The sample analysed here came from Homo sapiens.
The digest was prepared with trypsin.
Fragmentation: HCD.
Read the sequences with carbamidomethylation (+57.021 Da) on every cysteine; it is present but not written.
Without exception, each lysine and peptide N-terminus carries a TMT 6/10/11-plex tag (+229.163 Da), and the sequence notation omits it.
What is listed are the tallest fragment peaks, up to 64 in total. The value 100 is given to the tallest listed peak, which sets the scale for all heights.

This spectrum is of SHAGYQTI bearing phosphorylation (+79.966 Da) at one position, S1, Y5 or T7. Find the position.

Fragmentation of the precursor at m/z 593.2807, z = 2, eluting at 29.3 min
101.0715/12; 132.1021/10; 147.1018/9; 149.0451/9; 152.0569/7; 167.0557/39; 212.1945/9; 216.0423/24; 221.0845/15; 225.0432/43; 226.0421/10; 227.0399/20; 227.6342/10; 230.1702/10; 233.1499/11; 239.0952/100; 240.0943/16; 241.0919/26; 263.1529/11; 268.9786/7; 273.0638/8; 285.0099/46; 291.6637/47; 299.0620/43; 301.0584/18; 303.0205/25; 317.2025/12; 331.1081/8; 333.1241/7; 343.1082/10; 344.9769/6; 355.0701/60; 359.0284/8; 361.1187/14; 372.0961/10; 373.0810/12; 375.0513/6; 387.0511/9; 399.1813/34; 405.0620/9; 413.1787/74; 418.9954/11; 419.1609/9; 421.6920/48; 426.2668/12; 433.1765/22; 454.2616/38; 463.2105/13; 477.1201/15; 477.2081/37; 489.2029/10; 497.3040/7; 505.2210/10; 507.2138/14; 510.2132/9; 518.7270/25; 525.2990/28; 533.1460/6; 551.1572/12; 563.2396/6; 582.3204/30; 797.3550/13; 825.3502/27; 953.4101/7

The modification is on Y5: SHAGY[Phospho]QTI. Checked against b5^2 at 413.1787, b6^2 at 477.2081 and b5 at 825.3502: Y5 fits, no fit for T7. Checked against b4^2 at 291.6637, b2 at 454.2616 and b4 at 582.3204: Y5 fits, no fit for S1.

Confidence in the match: 0.99
What each peak is:
immonium Q	101.0715
y1	132.1021
immonium Y(ph)	216.0423
intact tag	230.1702
y2	233.1499
b4^2	291.6637
b1	317.2025
internal AGY[Phospho]	372.0961
b5^2	413.1787
a2	426.2668
b2	454.2616
b6^2	477.2081
a3	497.3040
b7-18^2	518.7270
b3	525.2990
b4	582.3204
a5	797.3550
b5	825.3502
b6	953.4101